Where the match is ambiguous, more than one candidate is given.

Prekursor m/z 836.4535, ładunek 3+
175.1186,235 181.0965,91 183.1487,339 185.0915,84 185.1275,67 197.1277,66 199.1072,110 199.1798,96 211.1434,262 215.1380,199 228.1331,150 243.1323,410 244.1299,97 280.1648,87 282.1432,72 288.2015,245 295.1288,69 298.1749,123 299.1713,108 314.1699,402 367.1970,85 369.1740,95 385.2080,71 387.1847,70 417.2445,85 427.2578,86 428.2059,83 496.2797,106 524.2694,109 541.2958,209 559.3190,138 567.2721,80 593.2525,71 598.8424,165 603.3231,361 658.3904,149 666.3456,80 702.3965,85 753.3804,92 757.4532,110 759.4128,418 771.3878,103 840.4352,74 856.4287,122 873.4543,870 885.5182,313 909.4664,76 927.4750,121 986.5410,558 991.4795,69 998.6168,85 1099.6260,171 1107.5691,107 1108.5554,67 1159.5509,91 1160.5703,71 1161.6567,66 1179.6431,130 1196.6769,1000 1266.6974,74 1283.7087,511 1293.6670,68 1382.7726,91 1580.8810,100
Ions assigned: y10 (1196.6769), y7 (873.4543), y8 (986.5410), y11 (1283.7087), y6 (759.4128), b2 (243.1323), b3 (314.1699), y4 (603.3231), internal-PL-CO (183.1487), internal-PL (211.1434), y2 (288.2015), y1 (175.1186), b5 (541.2958), a2 (215.1380), y9 (1099.6260), y10++ (598.8424), internal-LN (228.1331), y10-NH3 (1179.6431), internal-PTV (298.1749), y7-NH3 (856.4287), b9 (927.4750), internal-PT (199.1072), b5-NH3 (524.2694), internal-ALN (299.1713), b11-H2O (1107.5691), y14 (1580.8810), internal-PT-H2O (181.0965), y12 (1382.7726), internal-PTV-H2O (280.1648), b4 (427.2578), y5 (702.3965), y3 (417.2445), internal-SP (185.0915), b9-H2O (909.4664), b8 (840.4352), internal-SPTV (385.2080), internal-PTTS (387.1847), b13-H2O (1293.6670), b11-NH3 (1108.5554), internal-AL (185.1275)
Best candidate: LEALNPTTSPTVSPLLNGVWELR
Posterior probability: 99%
Modified residues: none
Precursor mass error: -1.8 ppm
Matched intensity: 79%
Backbone bonds with an ion: 18 of 22
From protein: Plastid lipid-associated protein/fibrillin conserved domain-containing protein (PTTT1_LOCUS11711, A0A8J9S553)
Location: 121-143
Species: Phaeodactylum tricornutum
Residues the ladder does not order: L1-E2, P6-T8, P10-T11

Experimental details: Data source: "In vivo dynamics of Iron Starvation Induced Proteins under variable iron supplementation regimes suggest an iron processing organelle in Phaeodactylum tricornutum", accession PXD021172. Taxon: Phaeodactylum tricornutum. Sample conditions: material: cells. The protein sample was treated with trypsin for digestion. For these measurements the instrument was Q Exactive Plus.